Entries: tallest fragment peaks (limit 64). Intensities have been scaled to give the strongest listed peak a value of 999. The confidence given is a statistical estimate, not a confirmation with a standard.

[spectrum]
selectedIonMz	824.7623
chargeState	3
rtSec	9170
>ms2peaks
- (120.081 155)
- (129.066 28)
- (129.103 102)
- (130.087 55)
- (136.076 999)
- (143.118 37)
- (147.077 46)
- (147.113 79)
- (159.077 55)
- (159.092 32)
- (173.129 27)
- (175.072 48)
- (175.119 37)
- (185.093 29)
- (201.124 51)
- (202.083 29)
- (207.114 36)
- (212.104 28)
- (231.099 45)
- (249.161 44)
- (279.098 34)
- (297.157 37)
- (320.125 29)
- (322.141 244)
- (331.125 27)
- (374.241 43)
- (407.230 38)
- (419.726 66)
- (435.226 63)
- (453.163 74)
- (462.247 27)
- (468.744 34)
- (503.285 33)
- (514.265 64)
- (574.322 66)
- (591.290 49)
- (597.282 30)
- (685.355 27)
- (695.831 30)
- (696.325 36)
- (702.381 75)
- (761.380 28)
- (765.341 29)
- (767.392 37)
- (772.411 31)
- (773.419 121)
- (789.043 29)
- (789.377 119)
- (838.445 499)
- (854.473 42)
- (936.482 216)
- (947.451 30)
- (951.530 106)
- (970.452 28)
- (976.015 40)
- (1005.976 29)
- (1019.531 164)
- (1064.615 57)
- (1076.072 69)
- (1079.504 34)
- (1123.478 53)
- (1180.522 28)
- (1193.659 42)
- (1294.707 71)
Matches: {"TGYISNESINVTEIIPNIHETK": "99%"}
Chemical formula: C108H174N28O38 | Monoisotopic mass: 2471.2544 Da | Matched intensity: 65% | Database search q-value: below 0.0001 | Source protein: Titin-like protein (Bmtitin1, Q8T102) | Taxon: Bombyx mori | Observed mass: 2471.265 Da | Order not shown by the fragments: T1-G2, N6-E7, S8-N10, P16-I18, H19-T21
Interpreted peaks: y1-H2O = 129.10; y1-NH3 = 130.09; Y immonium = 136.08; y1 = 147.11; b2 = 159.08; int. IS-CO = 173.13; int. IS = 201.12; int. SN = 202.08; int. PN = 212.10; int. TE = 231.10; b3 = 322.14; int. SNE = 331.13; a4 = 407.23; y7 2+ = 419.73; b4 = 435.23; int. PNIH = 462.25; y4 = 514.27; int. PNIHE = 591.29; b7 = 765.34; y7 = 838.45; y15 2+ = 854.47; b9-H2O = 947.45; y8 = 951.53; y17 2+ = 976.02; y18 2+ = 1019.53; y9 = 1064.62; y19 2+ = 1076.07; b10 = 1079.50; y10 = 1193.66; y11 = 1294.71

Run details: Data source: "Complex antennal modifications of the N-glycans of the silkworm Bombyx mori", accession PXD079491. Sample source (organism): Bombyx mori. The study characterises the N-glycome and N-glycoproteome of the silkworm Bombyx mori larvae and pupae, including virus-susceptible and virus-resistant strains, and finds glucuronylated and phosphorylcholine-modified glycans. The deposited run is a HILIC-enriched tryptic glycopeptide sample used to identify which proteins carry these glycans. Silkworm proteins, HILIC-enriched and trypsin-digested in solution (or gel bands in-gel digested), run on an Ultimate 3000 nano-HPLC with PepMap precolumn and a Q Exactive HF by LC-MS/MS. Digestion: trypsin. Instrument used: Q Exactive HF. Fragmentation used: HCD.